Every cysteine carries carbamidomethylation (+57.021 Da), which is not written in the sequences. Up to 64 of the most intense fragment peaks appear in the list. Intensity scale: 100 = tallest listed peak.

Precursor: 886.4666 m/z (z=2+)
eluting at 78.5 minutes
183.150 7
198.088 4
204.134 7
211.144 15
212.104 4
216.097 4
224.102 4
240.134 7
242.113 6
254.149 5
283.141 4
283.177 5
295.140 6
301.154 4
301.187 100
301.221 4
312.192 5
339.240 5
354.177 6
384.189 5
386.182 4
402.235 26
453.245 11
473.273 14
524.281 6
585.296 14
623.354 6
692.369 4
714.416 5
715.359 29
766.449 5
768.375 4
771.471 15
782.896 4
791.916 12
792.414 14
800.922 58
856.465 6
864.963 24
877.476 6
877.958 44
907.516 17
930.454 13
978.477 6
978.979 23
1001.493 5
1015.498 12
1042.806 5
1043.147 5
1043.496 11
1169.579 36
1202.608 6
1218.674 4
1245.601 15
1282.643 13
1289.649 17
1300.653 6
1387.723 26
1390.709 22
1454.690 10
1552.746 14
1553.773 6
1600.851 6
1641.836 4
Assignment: (+43.01)-KPLTSNCTIQIATPGK, probability 99%
Modified residues: carbamylation on the N-terminus
Chemical formula: C75H130N22O25S
Intensity explained: 47%
Bond coverage: 8 of 15
Protein match: WD repeat-containing protein 43 (WDR43, Q15061)
Location: 309-324
Order not fixed by the main ion series: P2-L3, S5-I9, Q10-I11, G15-K16
Peak assignments: {"183.150": "internal PL-CO", "204.134": "y2", "211.144": "internal PL", "283.177": "y3-H2O", "301.187": "y3", "312.192": "internal PLT", "402.235": "y4", "473.273": "y5", "714.416": "y7", "791.916": "y15-H2O²⁺", "792.414": "y15-NH3²⁺", "800.922": "y15²⁺", "877.476": "parent-H2O²⁺", "877.958": "parent-NH3²⁺", "1282.643": "b11-NH3", "1289.649": "y12", "1390.709": "y13", "1600.851": "y15"}

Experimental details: The analysed material came from Homo sapiens. The sample: run type: fraction series; material: cell lysate tryptic digest; method: 2D SCX-RP UHPLC-MS/MS, long gradients; fraction: SCX 20 mM salt step. Protease for the digest: trypsin. Note that fragmentation was by HCD.